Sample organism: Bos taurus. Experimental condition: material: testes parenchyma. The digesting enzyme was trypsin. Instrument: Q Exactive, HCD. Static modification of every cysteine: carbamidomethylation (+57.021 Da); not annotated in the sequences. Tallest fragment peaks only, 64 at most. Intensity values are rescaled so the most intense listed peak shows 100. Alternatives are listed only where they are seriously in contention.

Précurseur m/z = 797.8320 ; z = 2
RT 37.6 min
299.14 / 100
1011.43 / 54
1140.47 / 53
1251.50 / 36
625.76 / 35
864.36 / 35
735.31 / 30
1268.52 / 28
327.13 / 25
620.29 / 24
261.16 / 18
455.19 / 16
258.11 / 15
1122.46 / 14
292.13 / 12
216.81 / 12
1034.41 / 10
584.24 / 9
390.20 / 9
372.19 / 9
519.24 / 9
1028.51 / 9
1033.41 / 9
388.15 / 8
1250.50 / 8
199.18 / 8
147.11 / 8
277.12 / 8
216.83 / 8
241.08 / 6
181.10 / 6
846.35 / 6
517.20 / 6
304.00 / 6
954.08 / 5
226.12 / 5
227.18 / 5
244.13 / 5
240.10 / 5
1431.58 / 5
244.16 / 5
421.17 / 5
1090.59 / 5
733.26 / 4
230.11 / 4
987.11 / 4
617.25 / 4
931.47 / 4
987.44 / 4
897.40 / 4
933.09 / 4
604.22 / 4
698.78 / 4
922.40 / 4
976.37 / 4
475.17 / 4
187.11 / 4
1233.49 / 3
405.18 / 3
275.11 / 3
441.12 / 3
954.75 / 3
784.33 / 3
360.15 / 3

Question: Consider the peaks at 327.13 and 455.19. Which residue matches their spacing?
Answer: The interval measures 128.06 and matches glutamine (Q), residue mass 128.06.

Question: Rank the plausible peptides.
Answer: YYQEFEDTEENK
ID confidence: 0.99

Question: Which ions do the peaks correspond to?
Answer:
- y1, 147.11
- y2, 261.16
- y3, 390.20
- y4, 519.24
- y5, 620.29
- y6, 735.31
- y7, 864.36
- y8, 1011.43
- y9, 1140.47
- y10, 1268.52
- y11, 1431.58
- b2, 327.13
- b3, 455.19
- b4, 584.24
- y2-NH3, 244.13
- y3-H2O, 372.19
- y7-H2O, 846.35
- y9-H2O, 1122.46
- y10-NH3, 1251.50
- y10-H2O++, 625.76
- a2, 299.14
- QE-CO internal, 230.11
- QE-H2O internal, 240.10
- QE internal, 258.11
- EF internal, 277.12
- YQ internal, 292.13
- YQE internal, 421.17
- EDTE internal, 475.17

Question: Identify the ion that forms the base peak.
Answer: That peak, m/z 299.14, is a2: the first 2 residues (YY), charge 1+, minus CO.

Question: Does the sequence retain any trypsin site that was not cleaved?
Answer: None present.

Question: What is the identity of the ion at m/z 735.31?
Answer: m/z 735.31 = y6; the last 6 residues (DTEENK), charge 1+.